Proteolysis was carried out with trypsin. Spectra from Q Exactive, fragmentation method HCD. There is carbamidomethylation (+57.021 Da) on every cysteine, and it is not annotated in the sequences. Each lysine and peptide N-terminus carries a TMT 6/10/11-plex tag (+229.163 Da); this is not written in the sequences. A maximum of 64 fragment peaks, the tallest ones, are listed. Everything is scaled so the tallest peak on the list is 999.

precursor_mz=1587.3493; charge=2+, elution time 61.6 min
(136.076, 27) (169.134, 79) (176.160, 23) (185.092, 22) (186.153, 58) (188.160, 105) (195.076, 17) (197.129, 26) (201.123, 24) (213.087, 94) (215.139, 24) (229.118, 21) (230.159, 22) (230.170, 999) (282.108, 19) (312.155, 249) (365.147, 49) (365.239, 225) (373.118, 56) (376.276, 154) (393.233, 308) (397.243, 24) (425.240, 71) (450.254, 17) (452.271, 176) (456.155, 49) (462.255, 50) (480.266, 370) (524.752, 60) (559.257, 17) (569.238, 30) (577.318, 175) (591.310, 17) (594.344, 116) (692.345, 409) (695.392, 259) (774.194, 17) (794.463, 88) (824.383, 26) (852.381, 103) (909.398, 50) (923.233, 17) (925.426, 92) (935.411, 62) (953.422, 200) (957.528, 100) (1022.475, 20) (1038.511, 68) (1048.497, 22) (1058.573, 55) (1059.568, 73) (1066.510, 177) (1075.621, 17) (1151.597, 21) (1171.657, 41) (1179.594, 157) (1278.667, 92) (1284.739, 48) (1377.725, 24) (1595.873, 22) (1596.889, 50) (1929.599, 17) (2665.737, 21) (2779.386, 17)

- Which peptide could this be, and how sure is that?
  - YSPDCTIIVVSNPVDILTYVTW(+31.99)K 0.90

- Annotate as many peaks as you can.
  [(376.276, "y1"), (594.344, "y2"), (695.392, "y3"), (794.463, "y4"), (957.528, "y5"), (1058.573, "y6"), (1171.657, "y7"), (1284.739, "y8"), (393.233, "b1"), (480.266, "b2"), (577.318, "b3"), (692.345, "b4"), (852.381, "b5"), (953.422, "b6"), (1066.510, "b7"), (1179.594, "b8"), (1278.667, "b9"), (1377.725, "b10"), (462.255, "b2-H2O"), (935.411, "b6-H2O"), (1048.497, "b7-H2O"), (365.239, "a1"), (452.271, "a2"), (824.383, "a5"), (925.426, "a6"), (1038.511, "a7"), (1151.597, "a8"), (169.134, "internal PV-CO"), (185.092, "internal SP"), (197.129, "internal PV"), (201.123, "internal VT"), (213.087, "internal PD"), (215.139, "internal TI"), (229.118, "internal DI"), (312.155, "internal PVD"), (373.118, "internal PDC"), (425.240, "internal PVDI"), (136.076, "Y immonium"), (230.170, "cleaved tag")]